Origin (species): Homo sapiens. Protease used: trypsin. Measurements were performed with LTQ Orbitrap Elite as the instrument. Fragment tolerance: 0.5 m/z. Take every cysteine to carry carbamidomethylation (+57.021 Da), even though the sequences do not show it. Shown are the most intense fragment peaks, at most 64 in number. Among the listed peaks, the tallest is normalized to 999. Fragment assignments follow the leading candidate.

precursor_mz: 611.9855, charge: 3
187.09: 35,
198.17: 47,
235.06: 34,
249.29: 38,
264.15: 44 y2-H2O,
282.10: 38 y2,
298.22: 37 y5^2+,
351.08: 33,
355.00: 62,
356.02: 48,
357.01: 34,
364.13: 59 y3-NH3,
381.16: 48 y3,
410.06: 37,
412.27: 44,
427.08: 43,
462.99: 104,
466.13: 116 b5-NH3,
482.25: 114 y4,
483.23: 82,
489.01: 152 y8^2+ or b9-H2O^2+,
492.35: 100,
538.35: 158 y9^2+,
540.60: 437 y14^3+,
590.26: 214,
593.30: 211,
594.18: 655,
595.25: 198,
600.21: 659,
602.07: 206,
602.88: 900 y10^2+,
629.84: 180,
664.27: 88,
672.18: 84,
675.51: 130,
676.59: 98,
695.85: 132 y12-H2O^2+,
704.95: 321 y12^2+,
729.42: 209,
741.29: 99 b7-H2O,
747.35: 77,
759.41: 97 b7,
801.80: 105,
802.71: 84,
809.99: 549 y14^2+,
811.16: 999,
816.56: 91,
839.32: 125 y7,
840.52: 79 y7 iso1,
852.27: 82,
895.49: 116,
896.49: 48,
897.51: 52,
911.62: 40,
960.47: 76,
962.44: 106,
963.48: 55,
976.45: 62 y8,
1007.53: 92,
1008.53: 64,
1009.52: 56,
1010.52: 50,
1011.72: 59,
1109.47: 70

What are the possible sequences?
1) QSPLGFEVHDEITVTR(+6)	near certain, 99%

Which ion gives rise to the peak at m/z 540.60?
Identity of m/z 540.60: y14^3+ - the last 14 residues (PLGFEVHDEITVTR), charge 3+.

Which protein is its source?
Structural maintenance of chromosomes protein 2 (SMC2, O95347), residues 90 to 105.